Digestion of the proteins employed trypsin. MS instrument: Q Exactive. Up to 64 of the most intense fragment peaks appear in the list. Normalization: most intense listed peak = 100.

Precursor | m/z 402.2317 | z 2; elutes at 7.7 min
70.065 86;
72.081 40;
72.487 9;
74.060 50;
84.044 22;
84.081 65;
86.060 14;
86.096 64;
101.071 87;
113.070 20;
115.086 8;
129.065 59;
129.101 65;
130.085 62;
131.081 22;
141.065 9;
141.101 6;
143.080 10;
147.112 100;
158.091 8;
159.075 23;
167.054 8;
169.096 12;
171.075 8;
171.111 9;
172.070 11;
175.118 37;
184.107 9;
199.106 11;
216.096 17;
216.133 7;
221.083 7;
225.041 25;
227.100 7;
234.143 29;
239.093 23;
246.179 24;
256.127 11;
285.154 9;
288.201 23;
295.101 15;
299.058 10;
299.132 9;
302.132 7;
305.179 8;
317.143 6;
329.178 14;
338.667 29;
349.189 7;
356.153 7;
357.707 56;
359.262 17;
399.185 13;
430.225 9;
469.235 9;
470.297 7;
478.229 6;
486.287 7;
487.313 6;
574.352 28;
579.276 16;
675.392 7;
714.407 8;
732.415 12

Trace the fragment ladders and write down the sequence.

Neutral precursor mass: 802.449 Da, from m/z 402.2317 at charge 2+.

y ladder as read from the C-terminus, with water plus a proton (19.018) as the base:
y1 147.112: +128.094 = K
y2 246.179: +99.067 = V
y3 359.262: +113.083 = L/I
y5 574.352: +215.090 = a mass that would fit N + T, or Q + S
y6 675.392: +101.040 = T
y7 732.415: +57.023 = G
Going from the last y ion to the whole peptide (MH+): 71.04 = A

b ions in order from the N-terminus, measured from a proton (1.007):
b 129.065: +128.058 = a mass that would fit Q, or A + G
b 317.143: +188.078 = a mass that would fit G + M, or S + T

Joining the ladders at b 317.143 and y 574.352: 87.03 = S
Joining the ladders at b 317.143 and y 359.262: 128.06 = Q

Peptide: AGTSQLVK | calculated mass: 802.455 Da. Caveat: nothing in these steps tells L from I.

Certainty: confident, 99%
Annotation: y(1) = 147.112, y(2) = 246.179, y(3) = 359.262, y(5) = 574.352, y(6) = 675.392, y(7) = 732.415, b(2) = 129.065, b(4) = 317.143, y(1)-H2O = 129.101, y(1)-NH3 = 130.085, y(4)-NH3 = 470.297, y(7)-H2O = 714.407, y(7)-H2O++ = 357.707, b(4)-H2O = 299.132, a(2) = 101.071, int. GT-CO = 131.081, int. GT-H2O = 141.065, int. GT = 159.075, int. SQ = 216.096, int. SQL = 329.178, int. TSQL = 430.225, immonium V = 72.081, immonium T = 74.060, immonium Q-NH3 = 84.044, immonium K-NH3 = 84.081, immonium L/I = 86.096